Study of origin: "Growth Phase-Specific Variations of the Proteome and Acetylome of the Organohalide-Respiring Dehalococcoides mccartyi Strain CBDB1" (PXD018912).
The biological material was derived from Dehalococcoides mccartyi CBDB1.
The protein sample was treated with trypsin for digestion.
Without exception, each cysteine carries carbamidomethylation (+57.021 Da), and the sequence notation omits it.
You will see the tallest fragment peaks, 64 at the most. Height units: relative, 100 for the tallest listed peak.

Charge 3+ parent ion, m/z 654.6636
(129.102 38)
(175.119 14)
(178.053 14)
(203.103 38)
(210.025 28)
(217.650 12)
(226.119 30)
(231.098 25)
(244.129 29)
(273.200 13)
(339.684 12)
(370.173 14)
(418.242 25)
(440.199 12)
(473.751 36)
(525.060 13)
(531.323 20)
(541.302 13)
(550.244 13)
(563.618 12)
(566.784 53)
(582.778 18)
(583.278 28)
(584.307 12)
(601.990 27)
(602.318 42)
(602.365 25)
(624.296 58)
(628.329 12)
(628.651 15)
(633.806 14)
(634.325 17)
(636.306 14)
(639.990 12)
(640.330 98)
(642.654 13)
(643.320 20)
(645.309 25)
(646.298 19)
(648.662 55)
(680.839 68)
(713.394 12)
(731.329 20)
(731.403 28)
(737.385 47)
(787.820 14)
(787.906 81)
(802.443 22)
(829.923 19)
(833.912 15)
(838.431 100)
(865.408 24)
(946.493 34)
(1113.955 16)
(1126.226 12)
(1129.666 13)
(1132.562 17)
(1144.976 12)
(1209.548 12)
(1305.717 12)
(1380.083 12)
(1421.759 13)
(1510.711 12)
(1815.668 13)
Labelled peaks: 175.119 (y1 +R), 418.242 (y3 +KD), 531.323 (y4 +I), 602.365 (y5 +A), 731.403 (y6 +E), 802.443 (y7 +A), 946.493 (y9 +GS), 473.751 (y9++), 1132.562 (y11 +GE), 566.784 (y11++), 624.296 (y12++ +D), 680.839 (y13++ +I), 737.385 (y14++ +I), 787.906 (y15++ +T), 838.431 (y16++ +T), 601.990 (y17+++ +K), 602.318 (b5), 713.394 (y6-H2O), 829.923 (y16-NH3++), 370.173 (b3-H2O), 584.307 (b5-H2O), 648.662 (precursor-H2O+++), 203.103 (internal-TT), 244.129 (internal-KD)
Candidate: [Carbamyl]-DKTTIIDGEGSAEAIKDR
Match confidence: medium, 65%
Not ruled out: DK[Carbamyl]TTIIDGEGSAEAIKDR, very low, 20%
Positional isomers that this scan does not fully resolve.
From protein: Chaperonin GroEL (groEL, Q3ZYW8) | Position in protein: 326-343 | Organism: Dehalococcoides mccartyi